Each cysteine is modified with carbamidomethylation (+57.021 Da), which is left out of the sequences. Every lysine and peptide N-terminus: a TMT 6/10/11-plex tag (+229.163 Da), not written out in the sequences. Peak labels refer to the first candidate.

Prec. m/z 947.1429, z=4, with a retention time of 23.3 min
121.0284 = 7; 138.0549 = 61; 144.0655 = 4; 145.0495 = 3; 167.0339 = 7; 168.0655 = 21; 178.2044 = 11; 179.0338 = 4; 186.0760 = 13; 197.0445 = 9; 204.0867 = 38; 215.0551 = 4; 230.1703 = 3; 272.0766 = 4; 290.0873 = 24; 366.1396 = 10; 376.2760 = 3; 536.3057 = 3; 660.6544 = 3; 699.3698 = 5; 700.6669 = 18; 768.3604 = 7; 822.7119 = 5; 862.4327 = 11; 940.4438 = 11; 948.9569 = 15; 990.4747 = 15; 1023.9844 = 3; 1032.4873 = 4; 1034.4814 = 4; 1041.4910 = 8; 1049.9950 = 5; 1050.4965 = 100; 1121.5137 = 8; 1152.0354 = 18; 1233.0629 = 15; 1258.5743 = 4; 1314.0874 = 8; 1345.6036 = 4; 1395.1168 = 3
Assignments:
  376.28 y1
  536.31 y2
  699.37 y3
  862.43 y4
  1034.48 y6
  1121.51 y7
  1258.57 y8
  1345.60 y9
  138.05 HexNAc fragment oxonium
  144.07 HexNAc fragment oxonium
  168.07 HexNAc-2H2O oxonium
  186.08 HexNAc-H2O oxonium
  204.09 HexNAc oxonium
  290.09 NeuGc-H2O oxonium
  366.14 HexHexNAc oxonium
  700.67 Y1+++
  768.36 Y2+++
  948.96 Y0++
  1050.50 Y1++
  1152.04 Y2++
  1233.06 Y3++
  1314.09 Y4++
  1395.12 Y5++
  230.17 cleaved tag
Candidate: AN(HexNAc3Hex6NeuGc1)HSHSGDYYCK (90%)
Theoretical neutral mass: 3784.5444 Da | Precursor error: -0.5 ppm | Explained intensity: 79% | Observed mass: 3784.542 Da | Order not fixed by the main ion series: A1-H3, G7-D8

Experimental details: The sample was taken from Mus musculus. Sample conditions: run type: fraction series; material: liver; genotype: Hlcs floxed; time: 24 h fasted; tmt mix: eGFP-injected control and iCre-injected Hlcs liver knockout; fraction: 19. The digesting enzyme was trypsin. The mass spectrometer used was Orbitrap Fusion Lumos, with HCD as the fragmentation method.